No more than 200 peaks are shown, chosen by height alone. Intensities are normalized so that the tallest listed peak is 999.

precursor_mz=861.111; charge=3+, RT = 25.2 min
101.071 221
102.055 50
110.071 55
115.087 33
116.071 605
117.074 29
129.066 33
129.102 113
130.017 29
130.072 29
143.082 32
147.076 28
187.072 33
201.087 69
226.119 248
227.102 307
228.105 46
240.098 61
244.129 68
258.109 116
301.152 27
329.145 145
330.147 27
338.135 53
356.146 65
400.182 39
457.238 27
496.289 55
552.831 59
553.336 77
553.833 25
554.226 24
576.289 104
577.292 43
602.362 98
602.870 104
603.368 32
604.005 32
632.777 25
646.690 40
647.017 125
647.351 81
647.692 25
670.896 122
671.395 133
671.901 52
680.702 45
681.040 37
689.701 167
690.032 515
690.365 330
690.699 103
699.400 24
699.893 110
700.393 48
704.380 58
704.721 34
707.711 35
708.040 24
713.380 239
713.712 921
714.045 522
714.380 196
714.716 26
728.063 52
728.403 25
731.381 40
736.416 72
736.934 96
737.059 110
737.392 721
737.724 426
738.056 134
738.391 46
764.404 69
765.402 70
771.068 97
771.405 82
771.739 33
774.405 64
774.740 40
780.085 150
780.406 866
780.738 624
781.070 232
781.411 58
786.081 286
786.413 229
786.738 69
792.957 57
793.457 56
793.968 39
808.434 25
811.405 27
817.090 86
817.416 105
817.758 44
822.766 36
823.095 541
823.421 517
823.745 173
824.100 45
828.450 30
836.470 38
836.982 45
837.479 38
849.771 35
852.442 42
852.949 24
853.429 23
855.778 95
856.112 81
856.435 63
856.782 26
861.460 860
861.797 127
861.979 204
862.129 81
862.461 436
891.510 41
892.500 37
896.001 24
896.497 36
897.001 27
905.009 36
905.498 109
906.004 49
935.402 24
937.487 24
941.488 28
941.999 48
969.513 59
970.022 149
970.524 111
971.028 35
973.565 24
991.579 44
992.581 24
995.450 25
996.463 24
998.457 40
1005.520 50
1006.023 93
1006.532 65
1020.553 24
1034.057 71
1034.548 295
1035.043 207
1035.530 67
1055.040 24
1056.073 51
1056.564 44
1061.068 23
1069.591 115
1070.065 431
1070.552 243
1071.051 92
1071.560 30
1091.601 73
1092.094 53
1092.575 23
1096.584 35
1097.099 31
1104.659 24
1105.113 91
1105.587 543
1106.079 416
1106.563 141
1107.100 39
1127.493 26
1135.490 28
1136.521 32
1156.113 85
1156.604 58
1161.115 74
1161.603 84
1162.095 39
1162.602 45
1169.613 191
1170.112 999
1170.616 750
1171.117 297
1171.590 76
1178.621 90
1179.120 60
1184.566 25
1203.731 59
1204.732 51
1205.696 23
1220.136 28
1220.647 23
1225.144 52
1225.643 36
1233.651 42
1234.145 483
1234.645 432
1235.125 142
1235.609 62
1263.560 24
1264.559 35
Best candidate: AAGEKHGIKVIVHMLSHEEAAEQP, weak, 50% / AAGEKHGLKVIVHMLSHEEAAEQP, weak, 50%
Mass alone cannot separate the I and L versions.
Neutral mass: 2580.311 Da
Fragment annotation for the first candidate: 116.071 -> y_1 +P | 244.129 -> y_2 +Q | 1220.136 -> y_22^2 | 143.082 -> b_2 +AA | 329.145 -> b_4 +GE | 457.238 -> b_5 +K | 764.404 -> b_8 +HGI | 892.500 -> b_9 +K | 991.579 -> b_10 +V | 496.289 -> b_10^2 | 1104.659 -> b_11 +I | 552.831 -> b_11^2 | 1203.731 -> b_12 +V | 602.362 -> b_12^2 | 670.896 -> b_13^2 +H | 736.416 -> b_14^2 +M | 792.957 -> b_15^2 +L | 836.470 -> b_16^2 +S | 905.009 -> b_17^2 +H | 969.513 -> b_18^2 +E | 1034.057 -> b_19^2 +E | 1169.613 -> b_22^2 +AAE | 1233.651 -> b_23^2 +Q | 226.119 -> y_2-H2O | 227.102 -> y_2-NH3 | 356.146 -> y_3-NH3 | 576.289 -> b_6-H2O | 973.565 -> b_10-H2O | 896.001 -> b_17-H2O^2 | 896.497 -> b_17-NH3^2 | 1061.068 -> b_20-NH3^2 | 1096.584 -> b_21-NH3^2 | 115.087 -> a_2 | 301.152 -> a_4 | 101.071 -> Imm-Q | 102.055 -> Imm-E | 110.071 -> Imm-H | 117.074 -> y_1+i | 228.105 -> y_2-NH3+i | 330.147 -> b_4+i | 553.336 -> b_11^2+i | 553.833 -> b_11^2+2i | 577.292 -> b_6-H2O+i | 671.395 -> b_13^2+i | 671.901 -> b_13^2+2i | 793.457 -> b_15^2+i | 897.001 -> b_17-NH3^2+i | 992.581 -> b_10+i | 1204.732 -> b_12+i | 1220.647 -> y_22^2+i

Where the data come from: Taxon: Akkermansia muciniphila ATCC BAA-835. Sample conditions: strain: MucT (ATCC BAA-835); material: cells; medium: basal medium; treatment: vehicle control; time: 12 h. Peptides were generated by digestion with trypsin. Acquisition: HCD on Orbitrap Exploris 480.